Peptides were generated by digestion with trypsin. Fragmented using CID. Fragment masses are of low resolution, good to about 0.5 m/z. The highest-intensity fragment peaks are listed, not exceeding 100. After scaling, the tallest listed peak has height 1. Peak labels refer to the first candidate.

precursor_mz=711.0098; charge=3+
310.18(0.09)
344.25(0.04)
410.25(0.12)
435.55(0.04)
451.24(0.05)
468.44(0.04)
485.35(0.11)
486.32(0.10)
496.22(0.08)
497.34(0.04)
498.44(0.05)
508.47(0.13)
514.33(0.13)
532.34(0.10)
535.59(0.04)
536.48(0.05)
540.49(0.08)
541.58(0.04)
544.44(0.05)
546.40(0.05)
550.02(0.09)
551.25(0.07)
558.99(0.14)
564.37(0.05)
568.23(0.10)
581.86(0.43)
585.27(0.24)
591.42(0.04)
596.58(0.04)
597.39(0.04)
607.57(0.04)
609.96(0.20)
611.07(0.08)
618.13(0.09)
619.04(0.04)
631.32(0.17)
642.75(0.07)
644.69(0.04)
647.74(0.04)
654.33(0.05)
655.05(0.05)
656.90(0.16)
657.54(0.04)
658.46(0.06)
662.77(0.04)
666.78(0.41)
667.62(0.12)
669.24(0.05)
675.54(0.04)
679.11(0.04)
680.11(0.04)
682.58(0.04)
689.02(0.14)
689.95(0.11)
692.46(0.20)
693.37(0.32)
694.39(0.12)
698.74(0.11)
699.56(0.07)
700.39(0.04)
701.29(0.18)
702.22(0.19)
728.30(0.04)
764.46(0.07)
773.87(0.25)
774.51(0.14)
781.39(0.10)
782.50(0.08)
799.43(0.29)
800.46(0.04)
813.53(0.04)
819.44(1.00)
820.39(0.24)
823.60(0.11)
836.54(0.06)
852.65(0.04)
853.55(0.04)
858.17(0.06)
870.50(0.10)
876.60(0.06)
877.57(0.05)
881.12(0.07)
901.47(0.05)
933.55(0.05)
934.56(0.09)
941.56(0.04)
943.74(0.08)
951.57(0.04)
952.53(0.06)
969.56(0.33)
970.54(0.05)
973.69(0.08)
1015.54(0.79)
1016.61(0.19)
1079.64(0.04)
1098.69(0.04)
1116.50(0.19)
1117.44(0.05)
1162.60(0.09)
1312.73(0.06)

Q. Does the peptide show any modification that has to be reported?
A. Yes, list oxidation on M11.

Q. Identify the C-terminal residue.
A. Arginine [R].

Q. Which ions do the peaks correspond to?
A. 591.42 is y5; 819.44 is y7 +PM; 410.25 is y7^2+; 1015.54 is y9 +PV; 508.47 is y9^2+; 1162.60 is y10 +M[+15.9949]; 581.86 is y10^2+; 631.32 is y11^2+ +V; 666.78 is y12^2+ +A; 773.87 is y14^2+ +TI; 823.60 is y15^2+ +V; 881.12 is y16^2+ +D; 973.69 is y18^2+ +NA; 585.27 is b6; 799.43 is b8 +TI; 870.50 is b9 +A; 969.56 is b10 +V; 485.35 is b10^2+; 1116.50 is b11 +M[+15.9949]; 558.99 is b11^2+; 1312.73 is b13 +PV; 656.90 is b13^2+; 901.47 is y8-NH3; 568.23 is b6-NH3; 781.39 is b8-H2O; 951.57 is b10-H2O; 952.53 is b10-NH3; 550.02 is b11-H2O^2+; 800.46 is b8 M+1; 820.39 is y7 M+1; 970.54 is b10 M+1; 1016.61 is y9 M+1; 1117.44 is b11 M+1

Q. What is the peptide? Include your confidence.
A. ANNADVTIAVM[+15.9949]PVPMEEASR
Confidence: firm